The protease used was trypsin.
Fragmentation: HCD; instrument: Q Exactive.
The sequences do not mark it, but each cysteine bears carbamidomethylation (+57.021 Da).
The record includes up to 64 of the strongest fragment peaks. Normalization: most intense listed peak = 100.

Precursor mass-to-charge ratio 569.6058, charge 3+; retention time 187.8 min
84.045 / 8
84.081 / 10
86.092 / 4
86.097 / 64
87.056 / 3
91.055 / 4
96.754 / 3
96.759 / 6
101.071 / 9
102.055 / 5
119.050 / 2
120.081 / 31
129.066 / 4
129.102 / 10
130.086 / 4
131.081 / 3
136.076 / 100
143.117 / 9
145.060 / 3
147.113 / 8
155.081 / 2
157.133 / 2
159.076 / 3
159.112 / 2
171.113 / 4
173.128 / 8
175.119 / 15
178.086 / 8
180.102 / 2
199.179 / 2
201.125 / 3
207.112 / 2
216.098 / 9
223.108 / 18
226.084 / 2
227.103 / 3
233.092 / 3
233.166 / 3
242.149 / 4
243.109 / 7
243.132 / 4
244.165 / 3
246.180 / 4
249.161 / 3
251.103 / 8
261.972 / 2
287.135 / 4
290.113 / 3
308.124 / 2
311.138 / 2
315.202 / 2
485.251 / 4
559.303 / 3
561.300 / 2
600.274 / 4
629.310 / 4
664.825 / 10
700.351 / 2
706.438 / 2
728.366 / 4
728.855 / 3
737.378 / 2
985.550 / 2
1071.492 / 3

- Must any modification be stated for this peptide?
  No, nothing to report.

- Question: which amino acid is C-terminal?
  That is arginine (R).

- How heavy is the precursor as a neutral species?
  It comes to 1705.796 Da, via (m/z − 1.00728) × 3.

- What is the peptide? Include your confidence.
  YSGAASVDDLKDFYR
Confidence: secure, 99%

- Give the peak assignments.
  m/z 84.08: imm. K-NH3
m/z 86.10: imm. L/I
m/z 101.07: GA-CO internal
m/z 120.08: imm. F
m/z 129.07: GA internal
m/z 131.08: AS-CO internal
m/z 136.08: imm. Y
m/z 145.06: SG internal
m/z 159.08: AS internal
m/z 175.12: y1
m/z 216.10: SGA internal
m/z 223.11: a2
m/z 233.09: b2-H2O
m/z 243.13: y3^2
m/z 251.10: b2
m/z 287.14: SGAA internal
m/z 290.11: b3-H2O
m/z 308.12: b3
m/z 311.14: FY internal
m/z 485.25: y3
m/z 600.27: y4
m/z 629.31: y10^2
m/z 664.83: y11^2
m/z 700.35: y12^2
m/z 728.37: y5
m/z 728.86: y13^2
m/z 1071.49: y8